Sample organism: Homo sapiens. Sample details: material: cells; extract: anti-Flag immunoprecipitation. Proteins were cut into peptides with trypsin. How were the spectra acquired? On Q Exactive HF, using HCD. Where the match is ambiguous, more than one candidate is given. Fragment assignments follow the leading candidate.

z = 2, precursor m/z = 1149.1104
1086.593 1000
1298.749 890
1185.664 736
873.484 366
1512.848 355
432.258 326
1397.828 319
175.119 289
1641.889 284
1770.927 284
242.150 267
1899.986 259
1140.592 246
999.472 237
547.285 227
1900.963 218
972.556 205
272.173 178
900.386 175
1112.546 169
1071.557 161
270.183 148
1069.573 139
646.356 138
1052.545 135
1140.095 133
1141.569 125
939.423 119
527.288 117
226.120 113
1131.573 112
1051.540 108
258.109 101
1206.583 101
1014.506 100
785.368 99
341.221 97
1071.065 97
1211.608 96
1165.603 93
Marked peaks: 175.119 [y1], 242.150 [int. LQ], 258.109 [int. QE], 270.183 [b3], 341.221 [int. VLQ], 432.258 [y3], 527.288 [b5], 547.285 [y4], 646.356 [y5], 785.368 [b7], 873.484 [y7], 900.386 [b8], 972.556 [y8], 999.472 [b9], 1014.506 [y17^2], 1069.573 [y9-17], 1071.065 [y18^2], 1086.593 [y9], 1112.546 [b10], 1140.095 [p-18^2], 1140.592 [p-17^2], 1185.664 [y10], 1211.608 [b11], 1298.749 [y11], 1397.828 [y12], 1512.848 [y13], 1641.889 [y14], 1770.927 [y15], 1899.986 [y16]
Best candidate: GVLQEEEDVLVNVNLVDKER
Estimated probability: 99%
Not ruled out: none in contention
Mods: none; Formula: C98H165N27O36; Precursor error: +6.6 ppm; Cleavages seen: 16 of 19; Source protein: U4/U6.U5 tri-snRNP-associated protein 1 (SART1, O43290); Protein positions: 280-299; Species: Homo sapiens; Neutral mass: 2296.206 Da; Order not fixed by the main ion series: G1-V2, N14-L15, K18-E19